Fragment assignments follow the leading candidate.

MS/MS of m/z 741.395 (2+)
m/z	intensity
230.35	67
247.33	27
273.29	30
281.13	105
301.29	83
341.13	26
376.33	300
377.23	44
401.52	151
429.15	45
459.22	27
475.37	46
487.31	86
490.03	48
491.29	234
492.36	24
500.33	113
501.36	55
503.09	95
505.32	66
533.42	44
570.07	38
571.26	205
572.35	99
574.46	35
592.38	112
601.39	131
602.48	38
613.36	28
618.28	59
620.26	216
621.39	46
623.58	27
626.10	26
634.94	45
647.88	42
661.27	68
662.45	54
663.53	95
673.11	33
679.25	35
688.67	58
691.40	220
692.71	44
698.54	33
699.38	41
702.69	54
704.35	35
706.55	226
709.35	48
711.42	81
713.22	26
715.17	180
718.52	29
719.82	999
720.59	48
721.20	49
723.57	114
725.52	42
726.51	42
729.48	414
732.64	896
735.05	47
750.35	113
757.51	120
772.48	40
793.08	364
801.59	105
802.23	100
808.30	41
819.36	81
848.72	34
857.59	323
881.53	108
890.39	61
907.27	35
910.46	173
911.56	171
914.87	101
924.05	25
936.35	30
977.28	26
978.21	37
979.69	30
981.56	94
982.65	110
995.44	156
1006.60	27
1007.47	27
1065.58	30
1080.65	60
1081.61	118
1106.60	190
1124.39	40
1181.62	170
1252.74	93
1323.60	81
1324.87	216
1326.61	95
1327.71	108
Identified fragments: 273.29 a1, 301.29 b1, 376.33 y1, 377.23 y1 iso1, 487.31 b2, 505.32 y2, 574.46 y3-H2O, 592.38 y3, 601.39 b3, 602.48 b3 iso1, 663.53 y4, 732.64 precursor-H2O^2, 750.35 y5, 819.36 b5, 881.53 y6, 890.39 b6, 995.44 y7, 1106.60 b8, 1181.62 y8
Suggested sequence: [TMT6plex]-AWNMSASEK[TMT6plex]
Conf.: very high
Calculated mass: 1480.7750 Da
Explained intensity: 26%
Backbone bonds with an ion: 8 of 8
From protein: Threonine synthase-like 1 (Thnsl1, Q8BH55)
Protein positions: 94-102
Neutral mass: 1480.775 Da
Residues whose order the peaks leave open: none

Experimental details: The sample was taken from Mus musculus. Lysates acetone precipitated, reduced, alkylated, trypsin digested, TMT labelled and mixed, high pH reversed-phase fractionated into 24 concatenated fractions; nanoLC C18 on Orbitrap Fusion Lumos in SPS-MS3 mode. Proteolytic enzyme: trypsin. Peptides were fragmented with CID. Fragment tolerance: 0.5 m/z.